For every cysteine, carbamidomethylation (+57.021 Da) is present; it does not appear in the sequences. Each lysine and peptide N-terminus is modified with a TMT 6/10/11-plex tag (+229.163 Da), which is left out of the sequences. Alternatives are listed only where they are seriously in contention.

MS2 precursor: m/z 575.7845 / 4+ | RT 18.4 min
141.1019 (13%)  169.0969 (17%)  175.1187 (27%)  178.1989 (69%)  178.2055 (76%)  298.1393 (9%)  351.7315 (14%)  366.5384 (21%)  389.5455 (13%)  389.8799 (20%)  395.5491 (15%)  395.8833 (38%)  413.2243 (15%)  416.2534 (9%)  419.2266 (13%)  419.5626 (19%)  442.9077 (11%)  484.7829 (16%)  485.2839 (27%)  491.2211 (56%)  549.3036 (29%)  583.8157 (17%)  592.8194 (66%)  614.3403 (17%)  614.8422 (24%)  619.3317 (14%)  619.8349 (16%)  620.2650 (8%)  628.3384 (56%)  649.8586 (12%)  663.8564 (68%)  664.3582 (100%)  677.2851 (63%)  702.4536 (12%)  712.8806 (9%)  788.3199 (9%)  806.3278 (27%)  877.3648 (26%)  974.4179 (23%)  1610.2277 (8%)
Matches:
- KDEHESAAPAEGEGGSDR (prob. 99%)
Elemental formula: C88[13C]8H152N26[15N]2O37 | Calculated monoisotopic mass: 2299.1082 Da | Precursor mass error: +0.3 ppm | From protein: Telomeric repeat-binding factor 2 (Terf2, O35144) | Neutral mass: 2299.109 Da | Order not shown by the fragments: K1-D2, G14-D17
Annotated peaks: 175.1187: y1 +R, 491.2211: y5, 620.2650: y6 +E, 677.2851: y7 +G, 806.3278: y8 +E, 877.3648: y9 +A, 974.4179: y10 +P, 702.4536: b2 +KD, 351.7315: b2(2+), 416.2534: b3(2+) +E, 484.7829: b4(2+) +H, 549.3036: b5(2+) +E, 366.5384: b5(3+), 592.8194: b6(2+) +S, 395.5491: b6(3+), 628.3384: b7(2+) +A, 419.2266: b7(3+), 663.8564: b8(2+) +A, 442.9077: b8(3+), 788.3199: y8-H2O, 583.8157: b6-H2O(2+), 619.3317: b7-H2O(2+), 141.1019: internal-AP-CO, 169.0969: internal-AP, 298.1393: internal-PAE, 419.5626: b7(3+) iso1, 619.8349: b7-H2O(2+) iso1, 664.3582: b8(2+) iso1

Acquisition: Species: Mus musculus. The sample: run type: fraction series; material: liver; genotype: Hlcs floxed; time: 24 h fasted; tmt mix: eGFP-injected control and iCre-injected Hlcs liver knockout; fraction: 11. Protein digestion was performed with trypsin. Instrument and fragmentation method: Orbitrap Fusion Lumos, HCD.